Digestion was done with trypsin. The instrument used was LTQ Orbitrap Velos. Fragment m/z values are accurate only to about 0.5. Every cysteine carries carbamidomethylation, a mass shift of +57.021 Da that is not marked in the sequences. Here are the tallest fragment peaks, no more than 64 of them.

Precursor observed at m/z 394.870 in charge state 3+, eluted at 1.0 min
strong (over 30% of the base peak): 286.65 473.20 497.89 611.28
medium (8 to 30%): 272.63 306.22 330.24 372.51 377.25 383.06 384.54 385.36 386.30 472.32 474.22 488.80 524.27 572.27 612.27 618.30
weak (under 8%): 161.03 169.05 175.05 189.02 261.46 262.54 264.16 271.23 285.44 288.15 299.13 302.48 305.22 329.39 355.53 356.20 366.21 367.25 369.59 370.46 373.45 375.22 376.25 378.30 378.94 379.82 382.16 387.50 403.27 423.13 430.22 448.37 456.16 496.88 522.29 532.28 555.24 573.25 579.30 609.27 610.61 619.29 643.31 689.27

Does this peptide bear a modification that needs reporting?
Nope.

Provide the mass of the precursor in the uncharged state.
Computed: 1181.588 Da. Method: (m/z − 1.00728) × 3.

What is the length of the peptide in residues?
11 residues in total.

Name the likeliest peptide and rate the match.
#1 GMVNAVSFMVK, 0.99

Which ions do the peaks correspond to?
a2 at 161.03; b2 at 189.02; b6^2+ at 286.65; b3 at 288.15; y5^2+ at 306.22; b7^2+ at 330.24; y3 at 377.25; b5 at 473.20; b5 isotope at 474.22; y9-H2O^2+ at 488.80; y9^2+ at 497.89; y4 at 524.27; b6 at 572.27; y5 at 611.28; y5 isotope at 612.27

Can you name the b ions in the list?
b2, b3, b5, b6 and b7.

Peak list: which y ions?
y3, y4, y5 and y9.

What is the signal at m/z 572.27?
The signal at m/z 572.27 corresponds to b6, namely the first 6 residues (GMVNAV), charge 1+.